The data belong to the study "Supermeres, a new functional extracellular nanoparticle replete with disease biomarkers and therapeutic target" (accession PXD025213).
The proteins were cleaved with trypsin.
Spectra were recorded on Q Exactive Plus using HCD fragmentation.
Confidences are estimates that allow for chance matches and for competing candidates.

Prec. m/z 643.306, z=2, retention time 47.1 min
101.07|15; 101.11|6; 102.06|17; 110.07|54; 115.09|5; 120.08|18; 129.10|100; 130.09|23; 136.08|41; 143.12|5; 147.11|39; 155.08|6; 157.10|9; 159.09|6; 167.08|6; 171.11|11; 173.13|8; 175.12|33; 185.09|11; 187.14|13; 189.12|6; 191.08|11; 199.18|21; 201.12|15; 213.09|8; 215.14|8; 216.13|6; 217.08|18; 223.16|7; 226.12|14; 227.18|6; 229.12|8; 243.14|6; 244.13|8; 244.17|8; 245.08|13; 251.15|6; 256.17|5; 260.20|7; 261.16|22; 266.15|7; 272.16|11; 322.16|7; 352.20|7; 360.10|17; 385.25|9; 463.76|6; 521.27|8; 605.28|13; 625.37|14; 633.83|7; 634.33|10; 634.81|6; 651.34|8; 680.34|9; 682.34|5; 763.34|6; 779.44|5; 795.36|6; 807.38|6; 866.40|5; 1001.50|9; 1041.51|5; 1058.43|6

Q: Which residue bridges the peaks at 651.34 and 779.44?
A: The step is 128.10; lysine (K) has residue mass 128.09 and matches it.

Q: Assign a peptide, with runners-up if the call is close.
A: DEDFKQYVNK
Estimated confidence: 0.99

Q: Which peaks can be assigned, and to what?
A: 129.10: y1-H2O+ | 136.08: imm. Y | 147.11: y1+ | 130.09: y1-NH3+ | 261.16: y2+ | 217.08: a2+ | 120.08: imm. F | 102.06: imm. E | 360.10: b3+ | 101.07: imm. Q | 245.08: b2+ | 521.27: y8++ | 244.13: y2-NH3+ | 651.34: y5+ | 463.76: y7++ | 101.11: imm. K | 779.44: y6+

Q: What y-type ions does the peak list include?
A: y1, y2, y5, y6, y7 and y8.

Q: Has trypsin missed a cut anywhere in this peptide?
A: Cleavage did not occur after K5; the total is 1.

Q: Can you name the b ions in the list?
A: b2 and b3.

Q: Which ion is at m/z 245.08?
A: mz=245.08; ion=b2+; description=the first 2 residues (DE), charge 1+